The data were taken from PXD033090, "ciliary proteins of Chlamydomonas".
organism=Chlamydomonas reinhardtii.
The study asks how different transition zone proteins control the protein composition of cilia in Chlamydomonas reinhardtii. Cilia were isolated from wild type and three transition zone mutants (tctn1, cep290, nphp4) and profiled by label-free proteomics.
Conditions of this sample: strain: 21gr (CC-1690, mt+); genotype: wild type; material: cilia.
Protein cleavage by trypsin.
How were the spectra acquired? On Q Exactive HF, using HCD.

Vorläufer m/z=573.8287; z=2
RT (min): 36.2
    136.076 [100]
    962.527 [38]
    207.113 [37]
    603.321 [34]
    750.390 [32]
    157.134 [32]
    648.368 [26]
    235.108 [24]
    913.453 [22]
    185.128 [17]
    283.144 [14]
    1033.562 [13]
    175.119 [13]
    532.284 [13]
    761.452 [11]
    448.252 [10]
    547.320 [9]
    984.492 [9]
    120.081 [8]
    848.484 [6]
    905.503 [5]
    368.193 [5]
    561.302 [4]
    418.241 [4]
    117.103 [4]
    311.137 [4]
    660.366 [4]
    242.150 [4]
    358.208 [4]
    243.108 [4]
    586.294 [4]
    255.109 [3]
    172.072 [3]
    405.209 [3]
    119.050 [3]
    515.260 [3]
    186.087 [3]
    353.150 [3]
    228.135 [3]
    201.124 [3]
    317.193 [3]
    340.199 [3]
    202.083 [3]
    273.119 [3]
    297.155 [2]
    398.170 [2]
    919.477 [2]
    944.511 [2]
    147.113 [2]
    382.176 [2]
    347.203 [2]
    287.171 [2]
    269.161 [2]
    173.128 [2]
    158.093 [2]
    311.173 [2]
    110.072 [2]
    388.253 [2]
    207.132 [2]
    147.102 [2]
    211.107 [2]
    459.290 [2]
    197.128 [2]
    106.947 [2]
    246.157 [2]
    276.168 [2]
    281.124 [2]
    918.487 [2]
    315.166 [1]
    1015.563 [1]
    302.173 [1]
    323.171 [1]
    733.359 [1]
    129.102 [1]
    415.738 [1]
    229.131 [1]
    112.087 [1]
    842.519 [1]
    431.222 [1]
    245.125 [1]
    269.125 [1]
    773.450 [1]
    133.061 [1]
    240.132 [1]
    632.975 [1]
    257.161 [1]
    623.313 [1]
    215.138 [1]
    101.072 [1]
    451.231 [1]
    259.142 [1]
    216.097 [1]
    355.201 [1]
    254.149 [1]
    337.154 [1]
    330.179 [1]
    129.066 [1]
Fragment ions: {"962.527": "y(10)", "157.134": "a(2)", "648.368": "y(6)", "185.128": "b(2)", "1033.562": "y(11)", "175.119": "y(1)", "761.452": "y(7)", "448.252": "y(4)", "547.320": "y(5)", "848.484": "y(8)", "905.503": "y(9)", "368.193": "b(5)-H2O", "242.150": "b(3)", "186.087": "int AGG", "202.083": "int GGS", "273.119": "int AGGS", "944.511": "y(10)-H2O", "347.203": "y(3)", "158.093": "y(1)-NH3", "276.168": "y(2)", "315.166": "int GGSI", "302.173": "int SIT", "415.738": "y(8)-H2O++", "112.087": "imm(R-NH3)", "431.222": "y(4)-NH3", "259.142": "y(2)-NH3", "330.179": "y(3)-NH3"}
Interpretation: LAGGSITVTATR [firm, 99%]
Modifications: none
Chemical formula: C48H87N15O17
Monoisotopic mass: 1145.6404 Da
Precursor error: +2.1 ppm
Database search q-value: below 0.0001
Protein's organism: Chlamydomonas reinhardtii
Neutral mass: 1145.643 Da
Order not fixed by the main ion series: none
Apparently also in the isolation window: YAYFANTAAR/2 at m/z 574.28, with b(2) 235.108, y(2) 246.157, y(3) 317.193, b(3) 398.170, y(4) 418.241, y(5) 532.284, y(6) 603.321, y(7) 750.390, y(8) 913.453, y(9) 984.492